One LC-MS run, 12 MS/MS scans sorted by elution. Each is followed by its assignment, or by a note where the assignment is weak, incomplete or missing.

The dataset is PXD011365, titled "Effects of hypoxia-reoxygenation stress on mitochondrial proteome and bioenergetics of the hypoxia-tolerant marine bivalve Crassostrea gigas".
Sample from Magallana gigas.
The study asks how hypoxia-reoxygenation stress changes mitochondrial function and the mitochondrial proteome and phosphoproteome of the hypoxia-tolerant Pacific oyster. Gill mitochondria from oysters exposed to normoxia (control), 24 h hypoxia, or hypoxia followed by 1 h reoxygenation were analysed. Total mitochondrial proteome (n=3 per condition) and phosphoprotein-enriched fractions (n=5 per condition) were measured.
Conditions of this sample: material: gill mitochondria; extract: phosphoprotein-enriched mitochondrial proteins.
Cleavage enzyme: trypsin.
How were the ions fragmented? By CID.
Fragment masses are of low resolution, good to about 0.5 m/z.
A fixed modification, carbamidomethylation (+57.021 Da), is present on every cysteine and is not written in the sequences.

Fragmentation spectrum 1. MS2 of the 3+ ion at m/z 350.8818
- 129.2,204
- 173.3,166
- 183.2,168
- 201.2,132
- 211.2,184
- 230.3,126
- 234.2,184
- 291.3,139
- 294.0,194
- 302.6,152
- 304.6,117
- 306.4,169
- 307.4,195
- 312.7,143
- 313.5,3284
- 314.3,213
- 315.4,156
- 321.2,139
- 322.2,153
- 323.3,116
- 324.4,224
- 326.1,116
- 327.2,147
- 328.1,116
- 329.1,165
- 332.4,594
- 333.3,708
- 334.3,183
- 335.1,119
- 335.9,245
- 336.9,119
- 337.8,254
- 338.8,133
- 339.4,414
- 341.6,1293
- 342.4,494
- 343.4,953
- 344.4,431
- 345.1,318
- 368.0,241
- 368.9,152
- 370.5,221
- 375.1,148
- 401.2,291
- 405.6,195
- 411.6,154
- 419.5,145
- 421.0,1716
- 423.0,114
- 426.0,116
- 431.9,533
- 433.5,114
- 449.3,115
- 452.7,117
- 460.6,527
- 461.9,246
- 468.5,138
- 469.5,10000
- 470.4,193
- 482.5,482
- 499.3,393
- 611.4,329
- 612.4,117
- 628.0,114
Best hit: none found

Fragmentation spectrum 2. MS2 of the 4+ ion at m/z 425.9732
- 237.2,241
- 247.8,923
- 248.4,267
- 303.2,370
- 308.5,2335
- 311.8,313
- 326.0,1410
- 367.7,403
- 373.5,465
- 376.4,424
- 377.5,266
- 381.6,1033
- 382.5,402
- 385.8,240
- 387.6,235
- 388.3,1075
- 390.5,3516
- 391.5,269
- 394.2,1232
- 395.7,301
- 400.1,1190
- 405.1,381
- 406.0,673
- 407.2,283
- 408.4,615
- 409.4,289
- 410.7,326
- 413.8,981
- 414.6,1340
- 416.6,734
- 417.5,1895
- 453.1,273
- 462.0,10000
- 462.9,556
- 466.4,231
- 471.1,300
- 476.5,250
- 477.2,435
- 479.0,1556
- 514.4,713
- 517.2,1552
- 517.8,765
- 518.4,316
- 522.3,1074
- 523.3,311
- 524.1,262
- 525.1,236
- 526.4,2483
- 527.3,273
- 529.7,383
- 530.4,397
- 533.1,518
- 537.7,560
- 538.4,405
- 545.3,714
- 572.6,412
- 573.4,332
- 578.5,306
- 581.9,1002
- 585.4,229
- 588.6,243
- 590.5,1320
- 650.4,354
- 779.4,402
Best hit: VHEGVQEPATHNALAK
Conf.: probable
Also possible: none found
Monoisotopic mass: 1699.8642 Da | Precursor mass error: -0.3 ppm
Peak annotations:
237.2	b2
308.5	y9+++
326.0	b6++
390.5	b7++
394.2	y11+++
462.0	y9++
522.3	b5
523.3	b5 isotope
526.4	y10++
590.5	y11++
779.4	b7

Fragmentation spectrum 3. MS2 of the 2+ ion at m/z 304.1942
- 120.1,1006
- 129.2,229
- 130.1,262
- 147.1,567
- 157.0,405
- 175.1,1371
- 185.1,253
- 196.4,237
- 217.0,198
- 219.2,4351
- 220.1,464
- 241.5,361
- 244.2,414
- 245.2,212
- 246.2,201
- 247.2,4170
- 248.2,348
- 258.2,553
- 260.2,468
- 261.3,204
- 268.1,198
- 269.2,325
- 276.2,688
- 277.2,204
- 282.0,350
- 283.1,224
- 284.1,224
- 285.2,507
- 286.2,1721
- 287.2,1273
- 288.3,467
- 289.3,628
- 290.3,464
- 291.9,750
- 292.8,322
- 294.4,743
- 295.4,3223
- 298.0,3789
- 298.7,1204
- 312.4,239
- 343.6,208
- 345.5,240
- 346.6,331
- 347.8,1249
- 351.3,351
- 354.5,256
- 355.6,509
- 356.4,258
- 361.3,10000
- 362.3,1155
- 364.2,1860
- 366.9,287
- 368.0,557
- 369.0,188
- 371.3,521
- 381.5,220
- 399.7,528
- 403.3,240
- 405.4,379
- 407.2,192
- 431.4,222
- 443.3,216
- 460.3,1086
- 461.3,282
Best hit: no confident match

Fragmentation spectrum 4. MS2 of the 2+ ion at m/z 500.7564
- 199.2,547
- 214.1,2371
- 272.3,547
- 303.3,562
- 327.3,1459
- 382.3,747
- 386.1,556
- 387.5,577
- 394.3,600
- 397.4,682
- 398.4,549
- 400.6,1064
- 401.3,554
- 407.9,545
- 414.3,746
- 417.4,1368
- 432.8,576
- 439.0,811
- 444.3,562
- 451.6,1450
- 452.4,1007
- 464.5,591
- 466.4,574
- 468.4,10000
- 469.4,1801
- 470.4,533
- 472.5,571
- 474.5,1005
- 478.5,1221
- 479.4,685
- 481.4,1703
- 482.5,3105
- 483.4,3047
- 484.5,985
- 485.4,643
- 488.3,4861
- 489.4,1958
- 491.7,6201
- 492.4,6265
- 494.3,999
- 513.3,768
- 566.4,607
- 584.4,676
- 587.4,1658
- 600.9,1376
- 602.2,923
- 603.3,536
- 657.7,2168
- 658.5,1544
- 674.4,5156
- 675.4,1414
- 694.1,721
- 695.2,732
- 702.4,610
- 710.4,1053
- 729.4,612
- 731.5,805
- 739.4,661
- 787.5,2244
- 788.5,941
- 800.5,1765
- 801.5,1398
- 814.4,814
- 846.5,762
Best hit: LNVADEPSR
Conf.: likely
Also possible: none found
Peak annotations:
327.3	b3
444.3	y8++
488.3	y4
489.4	y4 isotope
491.7	prec-H2O++
513.3	b5
674.4	y6
675.4	y6 isotope
739.4	b7

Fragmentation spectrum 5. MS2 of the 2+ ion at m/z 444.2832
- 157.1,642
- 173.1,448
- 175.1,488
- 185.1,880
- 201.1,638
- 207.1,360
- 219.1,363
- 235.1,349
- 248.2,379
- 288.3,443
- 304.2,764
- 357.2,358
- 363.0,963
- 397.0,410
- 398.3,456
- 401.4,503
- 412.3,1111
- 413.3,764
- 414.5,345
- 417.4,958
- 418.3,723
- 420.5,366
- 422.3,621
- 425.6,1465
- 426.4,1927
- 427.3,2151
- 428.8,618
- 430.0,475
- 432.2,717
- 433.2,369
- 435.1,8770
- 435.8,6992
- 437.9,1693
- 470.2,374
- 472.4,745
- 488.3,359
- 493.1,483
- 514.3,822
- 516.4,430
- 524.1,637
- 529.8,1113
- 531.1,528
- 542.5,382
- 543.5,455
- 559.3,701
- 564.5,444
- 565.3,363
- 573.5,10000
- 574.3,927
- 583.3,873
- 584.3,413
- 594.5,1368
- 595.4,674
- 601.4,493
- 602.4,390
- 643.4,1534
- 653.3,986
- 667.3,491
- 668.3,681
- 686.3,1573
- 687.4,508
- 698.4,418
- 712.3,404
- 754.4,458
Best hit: unknown

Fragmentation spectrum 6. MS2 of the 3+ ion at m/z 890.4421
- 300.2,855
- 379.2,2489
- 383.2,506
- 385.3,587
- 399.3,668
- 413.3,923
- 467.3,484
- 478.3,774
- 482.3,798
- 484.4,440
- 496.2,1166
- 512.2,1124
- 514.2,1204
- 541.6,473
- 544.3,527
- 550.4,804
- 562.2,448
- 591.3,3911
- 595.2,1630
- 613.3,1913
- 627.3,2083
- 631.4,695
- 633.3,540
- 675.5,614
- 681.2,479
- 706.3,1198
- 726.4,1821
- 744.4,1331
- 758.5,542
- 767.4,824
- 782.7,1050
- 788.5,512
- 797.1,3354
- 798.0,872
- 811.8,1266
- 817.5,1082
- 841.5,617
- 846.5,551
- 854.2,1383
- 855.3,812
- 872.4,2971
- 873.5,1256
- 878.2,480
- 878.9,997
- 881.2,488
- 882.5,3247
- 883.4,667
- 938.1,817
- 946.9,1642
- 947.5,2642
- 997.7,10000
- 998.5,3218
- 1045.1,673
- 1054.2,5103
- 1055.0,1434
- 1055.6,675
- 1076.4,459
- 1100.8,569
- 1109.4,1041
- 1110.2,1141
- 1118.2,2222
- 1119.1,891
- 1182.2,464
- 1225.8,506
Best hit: unknown

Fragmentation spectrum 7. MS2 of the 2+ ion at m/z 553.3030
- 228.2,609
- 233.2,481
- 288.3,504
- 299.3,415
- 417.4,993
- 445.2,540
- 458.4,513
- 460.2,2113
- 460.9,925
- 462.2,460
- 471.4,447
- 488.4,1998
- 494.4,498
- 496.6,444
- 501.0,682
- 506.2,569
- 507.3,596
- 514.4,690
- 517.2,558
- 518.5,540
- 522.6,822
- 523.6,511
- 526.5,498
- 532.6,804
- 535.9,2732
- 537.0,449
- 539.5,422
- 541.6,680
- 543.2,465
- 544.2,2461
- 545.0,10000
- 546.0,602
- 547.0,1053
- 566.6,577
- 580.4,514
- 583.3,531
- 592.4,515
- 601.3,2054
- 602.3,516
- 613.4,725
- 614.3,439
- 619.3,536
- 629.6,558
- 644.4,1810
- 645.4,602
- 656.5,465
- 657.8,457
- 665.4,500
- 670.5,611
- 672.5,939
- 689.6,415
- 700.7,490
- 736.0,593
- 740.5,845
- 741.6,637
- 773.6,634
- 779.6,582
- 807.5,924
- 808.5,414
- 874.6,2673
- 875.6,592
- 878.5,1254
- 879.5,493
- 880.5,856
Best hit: LNAYGEGLLR
Conf.: probable
Also possible: none found
Monoisotopic mass: 1104.5928 Da | Precursor mass error: -1.2 ppm
Peak annotations:
228.2	b2
288.3	y2
299.3	b3
445.2	b4-NH3
458.4	y4
462.2	b4
544.2	prec-H2O++
644.4	y6
645.4	y6 isotope
807.5	y7
808.5	y7 isotope
878.5	y8
879.5	y8 isotope

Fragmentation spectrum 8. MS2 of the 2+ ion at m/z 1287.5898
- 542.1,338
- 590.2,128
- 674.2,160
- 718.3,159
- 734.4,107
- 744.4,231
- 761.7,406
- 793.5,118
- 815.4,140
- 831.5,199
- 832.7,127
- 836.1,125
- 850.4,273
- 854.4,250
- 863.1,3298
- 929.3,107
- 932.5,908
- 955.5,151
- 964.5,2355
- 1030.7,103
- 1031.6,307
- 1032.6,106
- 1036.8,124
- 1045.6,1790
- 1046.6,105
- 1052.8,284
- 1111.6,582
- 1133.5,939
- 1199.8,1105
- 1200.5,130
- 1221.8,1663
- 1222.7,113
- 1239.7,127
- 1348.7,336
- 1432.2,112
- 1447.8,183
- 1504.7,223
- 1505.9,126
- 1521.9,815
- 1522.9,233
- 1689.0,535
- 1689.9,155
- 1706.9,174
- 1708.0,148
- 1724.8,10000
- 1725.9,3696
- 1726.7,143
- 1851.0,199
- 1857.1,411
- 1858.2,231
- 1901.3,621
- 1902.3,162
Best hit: no confident match

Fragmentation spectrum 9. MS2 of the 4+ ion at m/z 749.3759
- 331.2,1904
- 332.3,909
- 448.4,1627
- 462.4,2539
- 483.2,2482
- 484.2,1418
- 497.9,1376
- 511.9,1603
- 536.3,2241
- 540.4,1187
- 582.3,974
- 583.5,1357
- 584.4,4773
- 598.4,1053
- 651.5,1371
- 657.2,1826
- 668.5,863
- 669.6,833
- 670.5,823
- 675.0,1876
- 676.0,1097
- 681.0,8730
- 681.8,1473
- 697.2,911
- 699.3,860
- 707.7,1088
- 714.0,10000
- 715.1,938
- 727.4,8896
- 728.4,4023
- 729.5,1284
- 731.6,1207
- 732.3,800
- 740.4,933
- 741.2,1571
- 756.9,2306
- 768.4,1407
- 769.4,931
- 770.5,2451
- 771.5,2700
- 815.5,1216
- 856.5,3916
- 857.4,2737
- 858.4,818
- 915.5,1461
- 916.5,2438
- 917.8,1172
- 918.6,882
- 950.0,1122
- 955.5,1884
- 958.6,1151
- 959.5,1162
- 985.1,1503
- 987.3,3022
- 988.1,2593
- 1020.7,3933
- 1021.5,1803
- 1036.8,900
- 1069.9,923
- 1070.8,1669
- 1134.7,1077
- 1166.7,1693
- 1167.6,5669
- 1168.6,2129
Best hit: HELVHSGYVGGSDYKNPGAAVEPLCLPK
Conf.: probable
Also possible: none found
Monoisotopic mass: 2993.4705 Da | Precursor mass error: +1.3 ppm
Peak annotations:
462.4	b8++
511.9	b9++
540.4	b10++
598.4	b5-H2O
681.0	b20+++
714.0	b21+++
727.4	y6
728.4	y6 isotope
815.5	b15++
856.5	y7
857.4	y7 isotope
955.5	y8
958.6	y18++
985.1	b19++
987.3	y19++
1020.7	b20++
1036.8	y20++
1134.7	b22++

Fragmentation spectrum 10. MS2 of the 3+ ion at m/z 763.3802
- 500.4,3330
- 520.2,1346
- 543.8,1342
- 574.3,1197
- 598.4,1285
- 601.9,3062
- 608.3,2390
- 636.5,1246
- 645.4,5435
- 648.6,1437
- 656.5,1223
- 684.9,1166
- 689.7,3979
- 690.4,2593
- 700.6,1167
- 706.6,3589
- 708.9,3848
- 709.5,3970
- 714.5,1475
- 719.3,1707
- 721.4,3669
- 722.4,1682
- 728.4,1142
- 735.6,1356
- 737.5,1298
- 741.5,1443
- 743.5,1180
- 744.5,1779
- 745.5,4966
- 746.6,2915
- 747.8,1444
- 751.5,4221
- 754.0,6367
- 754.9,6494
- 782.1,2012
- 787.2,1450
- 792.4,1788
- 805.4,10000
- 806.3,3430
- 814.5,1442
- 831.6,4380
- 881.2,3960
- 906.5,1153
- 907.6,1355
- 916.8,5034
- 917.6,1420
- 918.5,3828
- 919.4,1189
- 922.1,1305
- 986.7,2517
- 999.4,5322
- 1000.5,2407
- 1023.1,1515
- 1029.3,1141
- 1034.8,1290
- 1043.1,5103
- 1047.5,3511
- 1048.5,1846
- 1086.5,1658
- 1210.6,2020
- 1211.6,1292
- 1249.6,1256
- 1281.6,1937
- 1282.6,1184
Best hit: TSRPNCPILYSPDDNLQIGK
Conf.: probable
Also possible: none found
Monoisotopic mass: 2287.1267 Da | Precursor mass error: -3.5 ppm
Peak annotations:
500.4	y9++
520.2	b9++
543.8	y10++
601.9	b10++
636.5	b11-H2O++
645.4	b11++
684.9	b12-H2O++
751.5	b13++
787.2	y14++ or y7
986.7	b17++
999.4	y9
1000.5	y9 isotope
1043.1	b18++
1086.5	y10
1249.6	y11

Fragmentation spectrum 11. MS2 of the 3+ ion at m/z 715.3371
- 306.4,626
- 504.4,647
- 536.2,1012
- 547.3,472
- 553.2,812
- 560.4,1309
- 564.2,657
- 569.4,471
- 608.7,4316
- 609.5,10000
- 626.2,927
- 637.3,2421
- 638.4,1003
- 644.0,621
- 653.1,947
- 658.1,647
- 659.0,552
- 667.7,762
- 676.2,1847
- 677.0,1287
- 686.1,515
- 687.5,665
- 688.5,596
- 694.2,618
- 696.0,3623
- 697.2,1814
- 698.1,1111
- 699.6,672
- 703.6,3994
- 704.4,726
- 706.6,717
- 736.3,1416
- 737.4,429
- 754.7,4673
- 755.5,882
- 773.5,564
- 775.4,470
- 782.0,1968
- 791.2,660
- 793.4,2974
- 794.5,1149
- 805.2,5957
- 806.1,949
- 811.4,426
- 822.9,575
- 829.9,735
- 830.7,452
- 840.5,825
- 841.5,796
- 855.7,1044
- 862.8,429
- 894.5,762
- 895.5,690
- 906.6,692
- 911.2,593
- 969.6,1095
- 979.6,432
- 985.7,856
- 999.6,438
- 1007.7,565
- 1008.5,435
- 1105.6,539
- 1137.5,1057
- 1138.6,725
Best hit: STGGNFFEPTVLTGVTDDMR
Conf.: probable
Also possible: none found
Monoisotopic mass: 2142.9892 Da | Precursor mass error: +0.1 ppm
Peak annotations:
504.4	y9++
536.2	y4
547.3	b6-NH3
560.4	b11-H2O++
564.2	b6
569.4	b11++
626.2	b12++
637.3	y5
638.4	y5 isotope
653.1	y12++
676.2	b13++
696.0	b14-H2O++
736.3	y6
737.4	y6 isotope
754.7	b15++
775.4	y7-H2O
782.0	y14-H2O++
793.4	y7
794.5	y7 isotope
805.2	b16++
840.5	b8
894.5	y8
969.6	y18-H2O++
985.7	b19++
1137.5	b11
1138.6	b11 isotope

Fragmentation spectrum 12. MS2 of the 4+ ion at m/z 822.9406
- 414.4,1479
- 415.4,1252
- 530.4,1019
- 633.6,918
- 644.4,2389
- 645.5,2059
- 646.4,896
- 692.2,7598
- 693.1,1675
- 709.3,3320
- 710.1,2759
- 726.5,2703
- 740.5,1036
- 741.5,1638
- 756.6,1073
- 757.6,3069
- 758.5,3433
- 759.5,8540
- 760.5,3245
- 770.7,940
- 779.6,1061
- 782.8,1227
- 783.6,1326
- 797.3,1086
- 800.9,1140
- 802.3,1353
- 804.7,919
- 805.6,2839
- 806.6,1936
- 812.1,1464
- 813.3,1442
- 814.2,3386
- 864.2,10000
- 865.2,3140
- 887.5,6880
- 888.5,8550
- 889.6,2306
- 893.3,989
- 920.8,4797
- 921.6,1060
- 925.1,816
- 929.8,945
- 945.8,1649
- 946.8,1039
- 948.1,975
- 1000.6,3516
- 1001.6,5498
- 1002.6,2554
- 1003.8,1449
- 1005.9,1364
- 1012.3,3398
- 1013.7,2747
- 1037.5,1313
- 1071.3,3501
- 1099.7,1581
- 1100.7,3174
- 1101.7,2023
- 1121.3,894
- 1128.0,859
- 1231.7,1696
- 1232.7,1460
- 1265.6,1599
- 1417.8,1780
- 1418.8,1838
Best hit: unassigned